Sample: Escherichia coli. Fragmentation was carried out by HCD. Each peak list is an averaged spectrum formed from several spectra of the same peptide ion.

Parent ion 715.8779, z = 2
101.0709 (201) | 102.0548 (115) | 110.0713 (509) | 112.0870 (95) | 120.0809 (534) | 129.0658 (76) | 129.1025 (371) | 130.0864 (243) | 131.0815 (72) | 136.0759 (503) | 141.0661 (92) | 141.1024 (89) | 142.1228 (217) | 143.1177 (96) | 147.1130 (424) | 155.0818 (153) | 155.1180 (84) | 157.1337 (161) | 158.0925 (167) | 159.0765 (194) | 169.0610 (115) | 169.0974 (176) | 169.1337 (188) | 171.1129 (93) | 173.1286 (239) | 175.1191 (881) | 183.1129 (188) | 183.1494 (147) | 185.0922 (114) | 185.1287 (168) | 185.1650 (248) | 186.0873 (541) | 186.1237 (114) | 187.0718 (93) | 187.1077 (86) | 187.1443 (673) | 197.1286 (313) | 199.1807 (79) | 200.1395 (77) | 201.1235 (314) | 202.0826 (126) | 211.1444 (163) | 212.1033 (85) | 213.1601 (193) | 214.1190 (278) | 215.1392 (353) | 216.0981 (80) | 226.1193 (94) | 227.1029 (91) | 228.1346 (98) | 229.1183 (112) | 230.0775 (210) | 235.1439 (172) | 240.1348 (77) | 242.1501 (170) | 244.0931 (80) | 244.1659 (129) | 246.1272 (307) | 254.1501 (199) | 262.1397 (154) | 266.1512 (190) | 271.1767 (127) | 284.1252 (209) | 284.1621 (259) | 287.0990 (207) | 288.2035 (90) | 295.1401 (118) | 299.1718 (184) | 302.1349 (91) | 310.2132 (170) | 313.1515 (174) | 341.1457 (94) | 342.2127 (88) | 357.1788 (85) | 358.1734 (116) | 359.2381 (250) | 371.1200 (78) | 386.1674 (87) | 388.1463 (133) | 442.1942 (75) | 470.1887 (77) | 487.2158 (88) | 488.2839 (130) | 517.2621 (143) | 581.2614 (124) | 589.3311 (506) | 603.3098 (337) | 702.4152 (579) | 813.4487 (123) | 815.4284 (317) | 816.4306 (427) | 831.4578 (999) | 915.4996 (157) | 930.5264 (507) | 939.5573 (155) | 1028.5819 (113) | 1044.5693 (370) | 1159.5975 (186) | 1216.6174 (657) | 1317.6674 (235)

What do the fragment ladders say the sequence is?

In neutral form, the 2+ precursor at m/z 715.8779 has a mass of 1429.741 Da.

y series (read from the C-terminus; start 19.018, water plus a proton):
y1 175.1191: +156.1013 = R
y2 288.2035: +113.0844 = L/I
y3 359.2381: +71.0346 = A
y4 488.2839: +129.0458 = E
y5 589.3311: +101.0472 = T
y6 702.4152: +113.0841 = L/I
y7 831.4578: +129.0426 = E
y8 930.5264: +99.0686 = V
y9 1044.5693: +114.0429 = N
y10 1159.5975: +115.0282 = tentatively D
y11 1216.6174: +57.0199 = G
y12 1317.6674: +101.0500 = T
Subtract the last y ion from the whole peptide (MH+): 113.08 = L/I

So far the sequence reads LTG{115.0282}NVELTEALR, with masses in place of the unread parts. L stands for leucine or isoleucine, which have the same mass.

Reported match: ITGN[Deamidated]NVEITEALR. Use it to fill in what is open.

115.0282 = N[Deamidated] (calculated 115.027)
Peptide mass: 1429.741 Da (calculated).

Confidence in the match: 95%
Fragment ions:
- y1, 175.1191
- y2, 288.2035
- y3, 359.2381
- y4, 488.2839
- y5, 589.3311
- y6, 702.4152
- y7, 831.4578
- y8, 930.5264
- y9, 1044.5693
- y10, 1159.5975
- y11, 1216.6174
- y12, 1317.6674
- b2, 215.1392
- y1-NH3, 158.0925
- y2-NH3, 271.1767
- y3-NH3, 342.2127
- y7-H2O, 813.4487
- b2-H2O, 197.1286
- b3-H2O, 254.1501
- a2, 187.1443
- a3, 244.1659
- int(TEA-H2O), 284.1252
- int(GN[Deamidated]N), 287.0990
- int(TEA), 302.1349
- int(GN[Deamidated]NV), 386.1674
- int(TGN[Deamidated]N), 388.1463
- Imm-E, 102.0548
- Imm-R-NH3, 112.0870